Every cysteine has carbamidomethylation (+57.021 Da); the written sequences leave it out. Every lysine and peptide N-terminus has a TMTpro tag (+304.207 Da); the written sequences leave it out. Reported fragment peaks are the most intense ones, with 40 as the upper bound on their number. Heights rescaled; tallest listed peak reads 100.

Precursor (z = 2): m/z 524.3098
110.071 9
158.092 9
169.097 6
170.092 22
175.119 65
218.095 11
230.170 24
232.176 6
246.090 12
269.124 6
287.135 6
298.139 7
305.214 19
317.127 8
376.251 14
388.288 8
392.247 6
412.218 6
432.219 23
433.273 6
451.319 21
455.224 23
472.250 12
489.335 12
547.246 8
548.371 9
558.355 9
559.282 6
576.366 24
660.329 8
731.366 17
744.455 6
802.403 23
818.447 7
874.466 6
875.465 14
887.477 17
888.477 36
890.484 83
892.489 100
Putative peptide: ALSPAER, probability 98%
PTMs: only the fixed ones; Error: +0.5 ppm; Backbone bonds with an ion: 5 of 6; Organism: Mus musculus
Peaks accounted for:
* 175.119 = y1
* 472.250 = y4
* 559.282 = y5
* 376.251 = b1
* 489.335 = b2
* 576.366 = b3
* 744.455 = b5
* 158.092 = y1-NH3
* 287.135 = y2-NH3
* 455.224 = y4-NH3
* 558.355 = b3-H2O
* 548.371 = a3
* 298.139 = int PAE
* 305.214 = whole tag

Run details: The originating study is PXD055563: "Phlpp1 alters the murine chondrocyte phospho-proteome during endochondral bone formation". Source organism: Mus musculus. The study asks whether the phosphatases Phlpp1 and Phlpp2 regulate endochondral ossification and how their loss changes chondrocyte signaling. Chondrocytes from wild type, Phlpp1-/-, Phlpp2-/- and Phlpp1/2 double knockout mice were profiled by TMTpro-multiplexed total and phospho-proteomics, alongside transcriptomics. Conditions of this sample: material: chondrocytes; extract: total protein (unenriched); fraction: 11. Proteins were cut into peptides with trypsin. The mass spectrometer used for acquisition was Orbitrap Fusion Lumos.